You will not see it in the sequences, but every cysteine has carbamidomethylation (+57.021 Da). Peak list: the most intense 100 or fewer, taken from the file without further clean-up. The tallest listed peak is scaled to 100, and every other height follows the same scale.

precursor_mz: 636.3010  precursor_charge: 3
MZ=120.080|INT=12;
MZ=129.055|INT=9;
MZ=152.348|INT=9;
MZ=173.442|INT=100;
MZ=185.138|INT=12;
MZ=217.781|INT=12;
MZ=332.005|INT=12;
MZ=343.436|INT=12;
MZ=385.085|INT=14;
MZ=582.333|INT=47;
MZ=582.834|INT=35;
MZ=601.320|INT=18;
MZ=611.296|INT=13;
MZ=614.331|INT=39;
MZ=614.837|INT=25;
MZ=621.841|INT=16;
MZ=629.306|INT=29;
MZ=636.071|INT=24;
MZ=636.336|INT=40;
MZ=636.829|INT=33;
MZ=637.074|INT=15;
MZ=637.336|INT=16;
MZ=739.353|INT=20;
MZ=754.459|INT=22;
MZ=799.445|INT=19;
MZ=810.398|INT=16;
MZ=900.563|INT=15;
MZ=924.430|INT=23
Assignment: HSFSGLPEQNACLYQR (probable)
PTMs: only the fixed ones; Molecular formula: C82H123N25O26S; Precursor mass error: +1.0 ppm; Matched intensity: 17%; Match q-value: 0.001; Organism: Mus musculus; Neutral mass: 1905.881 Da
Ion assignments:
* 120.080 = imm. F
* 611.296 = b6-H2O
* 629.306 = b6
* 739.353 = y5
* 810.398 = y6
* 924.430 = y7

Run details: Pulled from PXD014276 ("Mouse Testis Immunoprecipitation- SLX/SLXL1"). Sample species: Mus musculus. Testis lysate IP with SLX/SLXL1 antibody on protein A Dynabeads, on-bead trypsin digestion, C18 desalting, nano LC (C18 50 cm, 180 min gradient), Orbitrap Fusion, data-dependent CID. Sample conditions: material: testis lysate; treatment: SLX/SLXL1 antibody immunoprecipitation. Digestion: trypsin. MS2 fragmentation method: HCD.